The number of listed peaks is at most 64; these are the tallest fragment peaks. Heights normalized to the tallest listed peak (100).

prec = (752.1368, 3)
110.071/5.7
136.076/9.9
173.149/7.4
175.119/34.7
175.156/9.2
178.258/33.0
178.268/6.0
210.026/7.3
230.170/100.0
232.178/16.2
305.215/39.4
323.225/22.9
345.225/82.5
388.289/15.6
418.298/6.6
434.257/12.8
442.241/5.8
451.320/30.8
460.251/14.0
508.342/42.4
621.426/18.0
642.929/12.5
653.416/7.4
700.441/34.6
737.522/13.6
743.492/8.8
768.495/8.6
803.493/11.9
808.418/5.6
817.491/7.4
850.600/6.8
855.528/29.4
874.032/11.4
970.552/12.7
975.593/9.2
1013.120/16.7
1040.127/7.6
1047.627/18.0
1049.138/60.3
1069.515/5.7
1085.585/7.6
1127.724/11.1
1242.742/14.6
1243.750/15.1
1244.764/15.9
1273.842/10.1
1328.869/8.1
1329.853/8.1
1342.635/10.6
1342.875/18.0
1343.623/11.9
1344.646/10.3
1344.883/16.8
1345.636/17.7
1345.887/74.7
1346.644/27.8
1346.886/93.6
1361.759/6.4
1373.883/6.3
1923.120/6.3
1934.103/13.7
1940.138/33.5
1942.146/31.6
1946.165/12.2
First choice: (tmtpro)-K(tmtpro)K(tmtpro)DDSFLGK(tmtpro)
Match probability: 0.99
Chemical formula: C78[13C]28H176N16[15N]8O27 | Calculated monoisotopic mass: 2253.3839 Da | Bond coverage: 8 of 8 | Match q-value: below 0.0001 | Neutral mass: 2253.389 Da
Marked peaks:
451.320  y1
508.342  y2
621.426  y3
768.495  y4
855.528  y5
970.552  y6
1085.585  y7
737.522  b1
642.929  b3^2
700.441  b4^2
817.491  b6^2
874.032  b7^2
305.215  whole tag

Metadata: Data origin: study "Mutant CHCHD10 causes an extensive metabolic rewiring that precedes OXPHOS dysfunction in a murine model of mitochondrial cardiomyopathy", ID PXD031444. Sample source (organism): Mus musculus. Sample conditions: material: heart. Digestion was done with trypsin. Setup: Orbitrap Fusion Lumos, HCD.